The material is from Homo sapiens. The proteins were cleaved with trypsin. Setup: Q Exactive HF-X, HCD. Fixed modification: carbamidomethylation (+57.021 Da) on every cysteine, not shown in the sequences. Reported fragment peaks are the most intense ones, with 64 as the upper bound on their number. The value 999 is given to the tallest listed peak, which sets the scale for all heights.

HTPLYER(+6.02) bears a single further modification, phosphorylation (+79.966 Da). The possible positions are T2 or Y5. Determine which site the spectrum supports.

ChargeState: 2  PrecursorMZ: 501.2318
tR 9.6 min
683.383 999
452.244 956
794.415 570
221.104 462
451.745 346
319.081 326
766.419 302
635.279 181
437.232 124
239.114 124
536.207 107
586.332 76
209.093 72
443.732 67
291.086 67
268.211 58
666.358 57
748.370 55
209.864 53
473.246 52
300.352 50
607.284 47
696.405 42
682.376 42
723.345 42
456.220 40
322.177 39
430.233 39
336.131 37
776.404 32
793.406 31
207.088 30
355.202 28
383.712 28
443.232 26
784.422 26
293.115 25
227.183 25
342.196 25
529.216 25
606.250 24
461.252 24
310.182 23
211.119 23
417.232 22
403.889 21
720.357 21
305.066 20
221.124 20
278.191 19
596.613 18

Site = T2; peptide = HT(+79.97)PLYER(+6.02). Judged by b2 at 319.081, y4 at 586.332 and y5 at 683.383, the fit is to T2 and not to Y5.

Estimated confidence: confident, 99%
Marked peaks: 683.383 [y5], 452.244 [parent-H3PO4++], 221.104 [b2-H3PO4], 319.081 [b2], 766.419 [y6-H3PO4], 586.332 [y4], 291.086 [a2], 666.358 [y5-NH3], 473.246 [y3], 723.345 [b6-H3PO4], 456.220 [y3-NH3], 383.712 [y6-H3PO4++], 293.115 [internal YE], 342.196 [y5++], 529.216 [b4], 310.182 [y2]